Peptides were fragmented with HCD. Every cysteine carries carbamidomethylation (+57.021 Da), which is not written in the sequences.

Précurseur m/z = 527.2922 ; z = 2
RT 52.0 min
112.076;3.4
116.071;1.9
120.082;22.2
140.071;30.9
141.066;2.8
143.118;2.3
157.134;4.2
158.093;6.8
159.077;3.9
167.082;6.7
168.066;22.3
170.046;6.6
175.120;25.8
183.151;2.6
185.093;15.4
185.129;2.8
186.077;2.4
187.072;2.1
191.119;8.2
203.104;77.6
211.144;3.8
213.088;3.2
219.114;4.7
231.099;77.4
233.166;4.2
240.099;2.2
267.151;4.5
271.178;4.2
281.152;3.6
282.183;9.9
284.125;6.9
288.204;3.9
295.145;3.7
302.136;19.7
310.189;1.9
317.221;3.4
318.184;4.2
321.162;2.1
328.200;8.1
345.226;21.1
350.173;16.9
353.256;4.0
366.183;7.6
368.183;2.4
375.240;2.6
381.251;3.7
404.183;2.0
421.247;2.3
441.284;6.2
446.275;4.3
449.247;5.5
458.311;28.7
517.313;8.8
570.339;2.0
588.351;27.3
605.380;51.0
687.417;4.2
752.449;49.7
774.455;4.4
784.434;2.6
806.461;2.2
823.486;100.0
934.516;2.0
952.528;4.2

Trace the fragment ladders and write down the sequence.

The precursor sits at m/z 527.2922 with charge 2+, so the neutral mass is 1052.570 Da.

y ladder, read from the C-terminal end, beginning with water plus a proton (19.018):
y1 175.120: +156.102 = R
y2 288.204: +113.084 = L/I
y3 345.226: +57.022 = G
y4 458.311: +113.085 = L/I
y5 605.380: +147.069 = F
y6 752.449: +147.069 = F
y7 823.486: +71.037 = A
y8 952.528: +129.042 = E
From the final y ion to the whole peptide (MH+): 101.05 = T

b-ion ladder, read starting at the N-terminus, from a single proton (1.007):
b2 231.099: +230.092 = maybe E + T, or M + V; order not shown
b3 302.136: +71.037 = A

The spectrum is assigned to TEAFFLGLR, calculated mass 1052.565 Da. The ladders do not distinguish L from I.

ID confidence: confident, 99%
Interpreted peaks: [(120.082, "Imm-F"), (158.093, "y1-NH3"), (175.120, "y1"), (191.119, "int(AF-CO)"), (203.104, "a2"), (213.088, "b2-H2O"), (219.114, "int(AF)"), (231.099, "b2"), (267.151, "int(FF-CO)"), (271.178, "y2-NH3"), (284.125, "b3-H2O"), (288.204, "y2"), (295.145, "int(FF)"), (302.136, "b3"), (318.184, "int(FLG)"), (328.200, "y3-NH3"), (345.226, "y3"), (366.183, "int(AFF)"), (441.284, "y4-NH3"), (458.311, "y4"), (588.351, "y5-NH3"), (605.380, "y5"), (752.449, "y6"), (806.461, "y7-NH3"), (823.486, "y7"), (934.516, "y8-H2O"), (952.528, "y8")]